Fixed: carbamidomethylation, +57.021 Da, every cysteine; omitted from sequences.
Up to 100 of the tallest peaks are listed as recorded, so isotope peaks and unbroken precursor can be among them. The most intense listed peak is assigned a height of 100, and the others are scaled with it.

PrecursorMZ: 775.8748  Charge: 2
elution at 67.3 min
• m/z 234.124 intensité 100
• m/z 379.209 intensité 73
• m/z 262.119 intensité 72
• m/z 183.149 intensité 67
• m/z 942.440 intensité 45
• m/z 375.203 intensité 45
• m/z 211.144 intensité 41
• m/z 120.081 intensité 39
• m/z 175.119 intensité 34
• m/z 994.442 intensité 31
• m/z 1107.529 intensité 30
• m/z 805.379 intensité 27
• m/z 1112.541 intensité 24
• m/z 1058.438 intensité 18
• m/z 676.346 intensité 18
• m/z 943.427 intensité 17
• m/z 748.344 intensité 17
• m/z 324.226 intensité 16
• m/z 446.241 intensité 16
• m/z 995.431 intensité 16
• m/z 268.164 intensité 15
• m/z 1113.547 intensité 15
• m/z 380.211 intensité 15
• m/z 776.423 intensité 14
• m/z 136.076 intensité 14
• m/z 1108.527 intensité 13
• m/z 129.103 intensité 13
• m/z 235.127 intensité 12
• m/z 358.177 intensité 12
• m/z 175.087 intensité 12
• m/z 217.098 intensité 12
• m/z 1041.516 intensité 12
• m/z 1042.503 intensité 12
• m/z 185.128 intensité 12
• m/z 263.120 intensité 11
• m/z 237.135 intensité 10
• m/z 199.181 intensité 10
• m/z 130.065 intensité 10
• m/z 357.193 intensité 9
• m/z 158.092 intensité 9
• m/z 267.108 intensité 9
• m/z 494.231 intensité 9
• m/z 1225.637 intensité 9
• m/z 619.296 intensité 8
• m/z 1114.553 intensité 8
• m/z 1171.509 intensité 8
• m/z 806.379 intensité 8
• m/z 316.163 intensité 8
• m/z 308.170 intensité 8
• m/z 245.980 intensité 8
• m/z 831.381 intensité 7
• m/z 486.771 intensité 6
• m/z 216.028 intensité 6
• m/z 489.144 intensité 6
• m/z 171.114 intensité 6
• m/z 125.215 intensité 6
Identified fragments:
m/z 120.08: imm. F
m/z 158.09: y1-NH3
m/z 171.11: internal AV
m/z 175.12: y1
m/z 185.13: internal IA
m/z 234.12: a2
m/z 235.13: a2 isotope
m/z 237.14: internal VH
m/z 262.12: b2
m/z 263.12: b2 isotope
m/z 267.11: internal HE
m/z 308.17: internal AVH
m/z 357.19: b3-H2O
m/z 358.18: b3-NH3
m/z 375.20: b3
m/z 379.21: y3
m/z 380.21: y3 isotope
m/z 446.24: b4
m/z 494.23: y4
m/z 676.35: y6-CH4SO
m/z 805.38: y7-CH4SO
m/z 806.38: y7-CH4SO isotope
m/z 942.44: y8-CH4SO
m/z 1041.52: y9-CH4SO
m/z 1225.64: y11-CH4SO
What it could be:
1. NFIAVHEM[+15.9949]VDGFR 99%
Modifications: oxidation on M8
Elemental formula: C69H103N19O20S
Error: +0.2 ppm
Matched intensity: 56%
Backbone bonds with an ion: 6 of 12
Observed mass: 1549.735 Da

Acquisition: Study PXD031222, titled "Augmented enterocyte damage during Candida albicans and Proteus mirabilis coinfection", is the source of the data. The study's record names Candida albicans and Proteus mirabilis HI4320. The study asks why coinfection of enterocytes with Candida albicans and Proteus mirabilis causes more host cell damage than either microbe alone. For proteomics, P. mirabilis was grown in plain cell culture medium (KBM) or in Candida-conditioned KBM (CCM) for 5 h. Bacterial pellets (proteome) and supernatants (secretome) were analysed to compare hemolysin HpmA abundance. Proteins were proteolysed with trypsin. The instrument was Q Exactive HF.